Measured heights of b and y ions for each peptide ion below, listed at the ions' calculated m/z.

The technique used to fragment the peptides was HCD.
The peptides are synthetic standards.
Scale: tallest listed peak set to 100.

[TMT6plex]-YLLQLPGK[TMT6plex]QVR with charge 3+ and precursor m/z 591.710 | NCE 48
175.119 42 y(1)
274.187 7 y(2)
393.234 77 b(1)
402.246 6 y(3)
457.293 13 y(6)++
506.318 100 b(2)
513.835 3 y(7)++
577.864 2 y(8)++
619.402 62 b(3)
634.406 3 y(9)++
690.948 3 y(10)++
747.460 34 b(4)
816.525 6 y(5)
860.544 5 b(5)
913.578 33 y(6)
1026.662 6 y(7)
1154.721 5 y(8)
1267.805 3 y(9)

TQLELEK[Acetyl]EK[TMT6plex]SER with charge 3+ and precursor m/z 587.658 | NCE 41
175.119 68 y(1)
230.114 100 b(2)
304.162 5 y(2)
343.198 8 b(3)
374.729 26 y(4)++
391.194 13 y(3)
439.251 11 y(5)++
524.303 51 y(6)++
588.825 42 y(7)++
645.367 72 y(8)++
709.888 68 y(9)++
748.451 9 y(4)
766.430 74 y(10)++
830.459 3 y(11)++
1047.600 5 y(6)
1176.642 6 y(7)

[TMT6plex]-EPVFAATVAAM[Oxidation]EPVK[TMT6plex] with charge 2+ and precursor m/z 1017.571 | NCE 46
359.213 100 b(1)
376.276 64 y(1)
456.266 34 b(2)
475.344 8 y(2)
555.334 31 b(3)
572.397 51 y(3)
701.440 5 y(4)
702.402 27 b(4)
773.440 20 b(5)
844.477 12 b(6)
945.524 7 b(7)
1044.593 2 b(8)
1115.630 3 b(9)

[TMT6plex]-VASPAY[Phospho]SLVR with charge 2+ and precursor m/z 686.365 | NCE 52
175.119 100 y(1)
274.187 18 y(2)
329.239 67 b(1)
387.271 9 y(3)
400.276 51 b(2)
474.303 6 y(4)
487.308 64 b(3)
584.361 2 b(4)
655.398 37 b(5)
717.333 1 y(5)
885.423 3 y(7)
898.427 3 b(6)
972.455 1 y(8)
1043.492 1 y(9)

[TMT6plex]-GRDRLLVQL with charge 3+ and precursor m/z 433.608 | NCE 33
132.102 47 y(1)
222.150 5 b(2)++
260.160 7 y(2)
279.664 27 b(3)++
357.714 17 b(4)++
414.256 8 b(5)++
443.293 2 b(2)
470.798 58 b(6)++
520.332 100 b(7)++
558.320 7 b(3)
584.362 60 b(8)++
741.498 8 y(6)
856.525 3 y(7)

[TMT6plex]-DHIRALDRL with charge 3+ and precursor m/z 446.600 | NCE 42
132.102 4 y(1)
241.632 13 b(2)++
288.203 29 y(2)
298.174 2 b(3)++
345.197 100 b(1)
372.230 8 y(6)++
376.224 11 b(4)++
403.230 30 y(3)
411.743 5 b(5)++
428.772 3 y(7)++
468.285 4 b(6)++
482.256 67 b(2)
497.301 11 y(8)++
516.314 6 y(4)
525.798 21 b(7)++
587.351 16 y(5)
595.340 7 b(3)
822.478 2 b(5)

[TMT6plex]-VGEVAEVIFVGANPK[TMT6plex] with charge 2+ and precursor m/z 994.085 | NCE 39
329.239 17 b(1)
376.276 15 y(1)
386.260 10 b(2)
473.328 100 y(2)
515.303 43 b(3)
587.371 15 y(3)
614.371 22 b(4)
658.409 6 y(4)
685.408 19 b(5)
715.430 22 y(5)
814.451 51 b(6)
913.519 38 b(7)
961.567 9 y(7)
1026.603 25 b(8)
1074.651 6 y(8)
1173.672 15 b(9)
1272.740 7 b(10)
1302.762 2 y(10)
1329.762 4 b(11)
1373.799 2 y(11)
1400.799 2 b(12)
1514.842 3 b(13)

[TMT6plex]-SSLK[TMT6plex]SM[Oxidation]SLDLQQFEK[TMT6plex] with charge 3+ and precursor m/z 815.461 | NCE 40
317.202 23 b(1)
376.276 100 y(1)
404.234 26 b(2)
437.792 21 b(4)++
481.308 23 b(5)++
505.318 62 y(2)
517.318 26 b(3)
554.825 6 b(6)++
598.341 9 b(7)++
652.387 77 y(3)
712.397 28 b(9)++
768.939 4 b(10)++
780.445 45 y(4)
832.968 4 b(11)++
896.998 2 b(12)++
908.504 26 y(5)
961.608 9 b(5)
1021.588 38 y(6)
1136.615 17 y(7)
1249.699 11 y(8)
1336.731 9 y(9)
1423.787 2 b(9)

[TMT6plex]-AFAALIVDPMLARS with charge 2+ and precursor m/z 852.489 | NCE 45
262.151 5 y(2)
301.207 42 b(1)
333.188 4 y(3)
446.272 4 y(4)
448.276 35 b(2)
519.313 41 b(3)
577.313 2 y(5)
590.350 55 b(4)
674.365 100 y(6)
703.434 35 b(5)
816.518 8 b(6)
915.586 1 b(7)
1030.613 6 b(8)

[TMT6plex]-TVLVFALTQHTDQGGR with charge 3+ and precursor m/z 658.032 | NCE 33
175.119 15 y(1)
289.162 7 y(3)
331.218 8 b(1)
385.681 40 y(7)++
417.220 51 y(4)
430.286 14 b(2)
449.710 4 y(8)++
500.234 23 y(9)++
532.247 21 y(5)
543.370 40 b(3)
556.776 15 y(10)++
592.294 7 y(11)++
633.295 69 y(6)
642.439 100 b(4)
665.829 6 y(12)++
670.400 12 b(10)++
720.924 6 b(11)++
770.354 59 y(7)
778.438 19 b(12)++
789.507 43 b(5)
842.467 5 b(13)++
860.544 68 b(6)
898.413 24 y(8)
973.628 12 b(7)
999.460 31 y(9)
1074.676 9 b(8)
1112.544 8 y(10)
1183.581 6 y(11)
1202.735 5 b(9)

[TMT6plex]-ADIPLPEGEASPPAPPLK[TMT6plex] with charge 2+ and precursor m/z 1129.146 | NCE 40
301.207 8 b(1)
376.276 17 y(1)
416.234 100 b(2)
489.360 4 y(2)
529.318 29 b(3)
586.413 20 y(3)
626.371 16 b(4)
683.465 70 y(4)
739.455 21 b(5)
754.502 4 y(5)
851.555 5 y(6)
948.608 18 y(7)
965.551 2 b(7)
1022.572 1 b(8)
1035.640 1 y(8)
1151.615 3 b(9)
1222.652 2 b(10)
1309.684 3 b(11)

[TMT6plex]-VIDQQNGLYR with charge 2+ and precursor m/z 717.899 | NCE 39
175.119 100 y(1)
329.239 63 b(1)
338.182 6 y(2)
442.323 27 b(2)
508.288 9 y(4)
557.350 70 b(3)
622.331 5 y(5)
685.408 24 b(4)
750.389 8 y(6)
813.467 17 b(5)
878.448 79 y(7)
927.510 9 b(6)
984.531 24 b(7)
993.475 22 y(8)
1097.615 6 b(8)
1106.559 37 y(9)

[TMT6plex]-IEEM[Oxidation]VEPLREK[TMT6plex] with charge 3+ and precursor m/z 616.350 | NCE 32
343.254 11 b(1)
376.276 11 y(1)
436.282 100 y(5)++
472.297 11 b(2)
505.318 14 y(2)
550.337 6 y(7)++
601.339 19 b(3)
623.855 6 y(8)++
688.376 8 y(9)++
748.375 8 b(4)
752.898 6 y(10)++
847.443 28 b(5)
976.486 14 b(6)